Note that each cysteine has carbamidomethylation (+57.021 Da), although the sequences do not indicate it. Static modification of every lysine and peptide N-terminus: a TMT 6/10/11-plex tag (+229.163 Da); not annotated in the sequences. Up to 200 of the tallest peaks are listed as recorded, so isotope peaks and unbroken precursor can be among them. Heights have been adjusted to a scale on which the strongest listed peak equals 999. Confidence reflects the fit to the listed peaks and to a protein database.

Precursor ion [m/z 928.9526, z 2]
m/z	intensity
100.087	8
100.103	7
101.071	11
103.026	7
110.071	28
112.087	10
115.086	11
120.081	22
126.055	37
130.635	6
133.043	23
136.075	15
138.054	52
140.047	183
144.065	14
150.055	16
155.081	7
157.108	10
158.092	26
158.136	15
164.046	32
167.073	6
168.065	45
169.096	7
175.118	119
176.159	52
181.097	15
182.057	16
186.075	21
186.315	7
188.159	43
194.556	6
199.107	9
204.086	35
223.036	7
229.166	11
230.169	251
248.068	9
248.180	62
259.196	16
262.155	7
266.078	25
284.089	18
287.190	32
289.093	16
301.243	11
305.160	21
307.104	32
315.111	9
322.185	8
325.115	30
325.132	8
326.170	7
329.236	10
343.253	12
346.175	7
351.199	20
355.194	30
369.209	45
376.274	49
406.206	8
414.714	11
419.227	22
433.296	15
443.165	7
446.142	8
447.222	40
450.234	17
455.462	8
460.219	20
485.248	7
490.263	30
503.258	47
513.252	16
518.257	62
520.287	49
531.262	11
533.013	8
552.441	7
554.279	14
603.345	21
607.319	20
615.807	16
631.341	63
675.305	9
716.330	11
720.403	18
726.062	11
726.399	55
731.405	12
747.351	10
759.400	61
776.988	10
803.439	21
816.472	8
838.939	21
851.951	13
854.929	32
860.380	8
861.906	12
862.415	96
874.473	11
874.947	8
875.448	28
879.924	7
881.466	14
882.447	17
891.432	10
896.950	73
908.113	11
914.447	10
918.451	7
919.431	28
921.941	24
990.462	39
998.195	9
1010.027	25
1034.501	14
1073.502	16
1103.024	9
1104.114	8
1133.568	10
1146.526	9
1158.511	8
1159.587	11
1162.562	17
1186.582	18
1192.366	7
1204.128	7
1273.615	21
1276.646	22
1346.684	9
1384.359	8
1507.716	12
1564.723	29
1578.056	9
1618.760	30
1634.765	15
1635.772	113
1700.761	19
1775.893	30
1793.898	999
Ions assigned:
cleaved tag: 230.169
y1: 175.118
precursor-CH4SO^2+: 896.950
b4: 631.341
b3: 518.257
b5: 759.400
y4: 520.287
y4-NH3: 503.258
b2: 447.222
b7: 990.462
b1: 287.190
a3: 490.263
b6: 919.431
y1-NH3: 158.092
Imm-C(cam): 133.043
Imm-F: 120.081
a2: 419.227
y7-CH4SO: 803.439
a4: 603.345
b10-CH4SO: 1273.615
y2-NH3: 305.160
y5: 607.319
y6: 720.403
b9-CH4SO: 1186.582
y10-CH4SO: 1162.562
a1: 259.196
b8-CH4SO: 1073.502
y9-CH4SO: 1034.501
a5: 731.405
y8-CH4SO: 874.473
Imm-Q: 101.071
y1-H2O: 157.108
a6: 891.432
Imm-R-NH3: 112.087
y12-CH4SO: 1346.684
y2: 322.185
y3-NH3: 406.206
ID: GCALQCAM[+15.9949]LSPTFR
Estimated confidence: 99%
Calculated mass: 1855.8946 Da | Error: -2.1 ppm | Intensity explained: 29% | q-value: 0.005 | Protein: Uncharacterized protein (NEMVEDRAFT_v1g233881, A7RFJ9) | Location: 373-386 | Precursor neutral mass: 1855.891 Da | Order not shown by the fragments: P11-T12

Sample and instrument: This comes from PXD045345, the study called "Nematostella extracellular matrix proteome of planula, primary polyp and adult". The sample was taken from Nematostella vectensis. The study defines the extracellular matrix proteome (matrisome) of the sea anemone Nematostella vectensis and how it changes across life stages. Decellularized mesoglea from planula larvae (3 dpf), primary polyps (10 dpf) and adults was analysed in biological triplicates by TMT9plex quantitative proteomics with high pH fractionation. Recorded for this sample: material: decellularized mesoglea (extracellular matrix). Proteins were cut into peptides with trypsin. MS/MS acquired on Q Exactive.